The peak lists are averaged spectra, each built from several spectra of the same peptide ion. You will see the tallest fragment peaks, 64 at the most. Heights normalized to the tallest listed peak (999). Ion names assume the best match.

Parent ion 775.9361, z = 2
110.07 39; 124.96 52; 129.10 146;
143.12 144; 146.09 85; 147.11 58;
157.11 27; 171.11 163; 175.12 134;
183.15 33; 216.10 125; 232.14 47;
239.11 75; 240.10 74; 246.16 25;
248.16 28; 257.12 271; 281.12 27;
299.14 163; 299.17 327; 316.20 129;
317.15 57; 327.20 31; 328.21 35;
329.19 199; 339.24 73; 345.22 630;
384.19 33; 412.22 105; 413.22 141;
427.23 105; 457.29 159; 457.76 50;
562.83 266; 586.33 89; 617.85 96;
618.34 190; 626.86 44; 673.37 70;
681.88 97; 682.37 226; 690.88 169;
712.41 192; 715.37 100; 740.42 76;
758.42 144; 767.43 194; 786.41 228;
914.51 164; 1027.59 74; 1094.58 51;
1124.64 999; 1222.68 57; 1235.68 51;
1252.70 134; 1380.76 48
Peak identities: 1124.64 y_10, 299.17 b_3, 257.12 internal QQ, 562.83 y_10^2, 786.41 y_7, 682.37 y_12-NH3^2, 329.19 y_3, 767.43 parent-NH3^2, 618.34 y_11-NH3^2, 690.88 y_12^2, 914.51 y_8, 171.11 b_2, 457.29 y_4, 143.12 a_2, 1252.70 y_11, 175.12 y_1, 412.22 internal EKPG, 427.23 b_4, 715.37 y_6, 681.88 y_12-H2O^2, 617.85 y_11-H2O^2, 586.33 y_5, 740.42 y_13^2, 1027.59 y_9, 339.24 internal PIK, 1222.68 b_11, 1094.58 b_10, 1235.68 y_11-NH3, 457.76 y_8^2, 1380.76 y_12, 232.14 y_2, 626.86 y_11^2, 157.11 y_1-H2O
Proposed sequence: AVQQPIKAEEKPGR
Posterior probability: 99%
Chemical formula: C67H115N21O21
Calculated monoisotopic mass: 1549.8576 Da
Matched intensity: 68%
From protein: Uncharacterized protein YecA (yecA, P0AD05)

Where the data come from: The sample under study is from Escherichia coli. The fragmentation method was HCD.